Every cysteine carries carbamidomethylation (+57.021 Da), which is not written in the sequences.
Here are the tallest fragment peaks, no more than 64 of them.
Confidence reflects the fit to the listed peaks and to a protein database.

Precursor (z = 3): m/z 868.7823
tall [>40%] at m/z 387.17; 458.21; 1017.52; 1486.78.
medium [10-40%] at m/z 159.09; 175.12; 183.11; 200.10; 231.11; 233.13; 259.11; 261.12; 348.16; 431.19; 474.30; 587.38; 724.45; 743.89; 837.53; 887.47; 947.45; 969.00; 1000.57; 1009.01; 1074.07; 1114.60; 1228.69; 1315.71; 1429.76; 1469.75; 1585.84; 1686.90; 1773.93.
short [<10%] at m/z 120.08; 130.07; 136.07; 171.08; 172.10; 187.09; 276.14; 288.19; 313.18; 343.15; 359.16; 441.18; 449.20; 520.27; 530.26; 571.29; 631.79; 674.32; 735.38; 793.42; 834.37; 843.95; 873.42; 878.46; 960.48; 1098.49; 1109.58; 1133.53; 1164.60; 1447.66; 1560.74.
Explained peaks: {"175.12": "y1", "474.30": "y4", "587.38": "y5", "724.45": "y6", "837.53": "y7", "1228.69": "y10", "1315.71": "y11", "1429.76": "y12", "1486.78": "y13", "743.89": "y13++", "1585.84": "y14", "793.42": "y14++", "1686.90": "y15", "843.95": "y15++", "1773.93": "y16", "887.47": "y16++", "969.00": "y17++", "1017.52": "y18++", "1074.07": "y19++", "1109.58": "y20++", "259.11": "b2", "387.17": "b3", "458.21": "b4", "571.29": "b5", "1469.75": "y13-NH3", "735.38": "y13-NH3++", "878.46": "y16-H2O++", "960.48": "y17-NH3++", "1009.01": "y18-NH3++", "1164.60": "y21-H2O++", "441.18": "b4-NH3", "231.11": "a2", "200.10": "internal QA", "233.13": "internal PY-CO", "261.12": "internal PY", "348.16": "internal PYS", "449.20": "internal PYST", "136.07": "imm Y"}
Interpretation: [Delta:H(2)C(2)]-TMQALPYSTVGNSNNYLHLSVLR, 85%
Mods: an acetaldehyde adduct on the N-terminus
Intensity explained: 80%
Bond coverage: 17 of 22
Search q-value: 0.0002
Protein: Complement C3 (C3, P01024)
Position in protein: 440-462
Protein's organism: Homo sapiens
Stretches of unproven order: T1-M2, N14-Y16, S20-L22

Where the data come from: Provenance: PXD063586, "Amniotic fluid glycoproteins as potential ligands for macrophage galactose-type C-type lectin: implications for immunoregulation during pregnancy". Species: Homo sapiens. Experimental condition: material: amniotic fluid. Digest: trypsin. Source instrument: Orbitrap Exploris 480.